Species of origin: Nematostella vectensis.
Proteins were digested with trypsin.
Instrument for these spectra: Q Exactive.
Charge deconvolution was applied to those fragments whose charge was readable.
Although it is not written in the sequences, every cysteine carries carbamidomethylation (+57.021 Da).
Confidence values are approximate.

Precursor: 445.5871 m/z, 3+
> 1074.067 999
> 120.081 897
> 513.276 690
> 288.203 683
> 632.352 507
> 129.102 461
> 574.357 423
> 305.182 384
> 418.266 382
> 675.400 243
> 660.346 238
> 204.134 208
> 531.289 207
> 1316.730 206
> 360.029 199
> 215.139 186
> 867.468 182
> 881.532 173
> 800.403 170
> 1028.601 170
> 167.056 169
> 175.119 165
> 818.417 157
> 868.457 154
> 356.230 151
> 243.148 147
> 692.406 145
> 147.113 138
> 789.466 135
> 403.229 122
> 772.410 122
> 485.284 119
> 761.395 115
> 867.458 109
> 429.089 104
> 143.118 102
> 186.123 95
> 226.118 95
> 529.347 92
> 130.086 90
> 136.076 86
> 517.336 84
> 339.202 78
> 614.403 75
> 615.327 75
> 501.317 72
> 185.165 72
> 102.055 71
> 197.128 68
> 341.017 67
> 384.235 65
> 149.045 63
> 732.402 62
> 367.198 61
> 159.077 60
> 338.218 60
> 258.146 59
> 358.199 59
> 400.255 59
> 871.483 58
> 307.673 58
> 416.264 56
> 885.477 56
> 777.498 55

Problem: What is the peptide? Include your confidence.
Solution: IRNEFTGVLTGK, 0.99

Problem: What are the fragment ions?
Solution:
| m/z | ion |
|---|---|
| 147.11 | y1 |
| 204.13 | y2 |
| 305.18 | y3 |
| 418.27 | y4 |
| 517.34 | y5 |
| 574.36 | y6 |
| 675.40 | y7 |
| 384.24 | b3 |
| 513.28 | b4 |
| 660.35 | b5 |
| 761.40 | b6 |
| 818.42 | b7 |
| 129.10 | y1-H2O |
| 130.09 | y1-NH3 |
| 186.12 | y2-H2O |
| 400.26 | y4-H2O |
| 403.23 | y8-NH3++ |
| 800.40 | b7-H2O |
| 485.28 | a4 |
| 632.35 | a5 |
| 258.15 | int. TGV |
| 102.06 | Imm-E |
| 120.08 | Imm-F |

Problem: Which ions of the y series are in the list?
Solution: y1, y2, y3, y4, y5, y6 and y7.

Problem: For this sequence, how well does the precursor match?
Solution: The error is +3.0 ppm relative to the theoretical m/z of 445.5857.

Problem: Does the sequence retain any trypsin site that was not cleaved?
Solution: The missed-cleavage count is 1, with no cut after R2.

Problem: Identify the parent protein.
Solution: Glutamate dehydrogenase (NEMVEDRAFT_v1g227888, A7RFX2), residues 192 to 203 (shared; other genes: 1).